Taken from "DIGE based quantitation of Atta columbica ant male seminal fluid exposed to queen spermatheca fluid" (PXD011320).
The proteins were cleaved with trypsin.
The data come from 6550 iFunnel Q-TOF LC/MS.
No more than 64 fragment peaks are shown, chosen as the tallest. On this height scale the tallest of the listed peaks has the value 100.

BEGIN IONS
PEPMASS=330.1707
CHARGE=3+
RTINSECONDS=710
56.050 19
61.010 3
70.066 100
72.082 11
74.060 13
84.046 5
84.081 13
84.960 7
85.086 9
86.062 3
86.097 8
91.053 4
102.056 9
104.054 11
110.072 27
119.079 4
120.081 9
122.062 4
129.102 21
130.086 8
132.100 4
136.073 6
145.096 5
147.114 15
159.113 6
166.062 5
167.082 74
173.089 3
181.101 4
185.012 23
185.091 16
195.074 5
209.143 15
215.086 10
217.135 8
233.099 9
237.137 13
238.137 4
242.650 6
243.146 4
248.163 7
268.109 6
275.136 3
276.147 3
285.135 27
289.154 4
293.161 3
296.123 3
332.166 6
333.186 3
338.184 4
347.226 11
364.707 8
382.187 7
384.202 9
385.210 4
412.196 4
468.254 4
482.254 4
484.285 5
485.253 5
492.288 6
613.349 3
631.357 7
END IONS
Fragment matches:
  147.114 y1
  74.060 y1++
  248.163 y2
  347.226 y3
  484.285 y4
  242.650 y4++
  631.357 y5
  364.707 y6++
  129.102 y1-H2O
  130.086 y1-NH3
  613.349 y5-H2O
  102.056 a1
  233.099 a2
  338.184 HVT internal
  382.187 PFH internal
  384.202 FHV internal
  485.253 FHVT internal
  70.066 Imm-P
  72.082 Imm-V
  84.081 Imm-K-NH3
  104.054 Imm-M
  110.072 Imm-H
  120.081 Imm-F
Proposed peptide: EMPFHVTK (fairly high, 90%)
Modifications: none
Molecular formula: C45H69N11O12S
Calculated monoisotopic mass: 987.4848 Da
Precursor error: +5.5 ppm
Observed mass: 987.490 Da
Order not fixed by the main ion series: E1-M2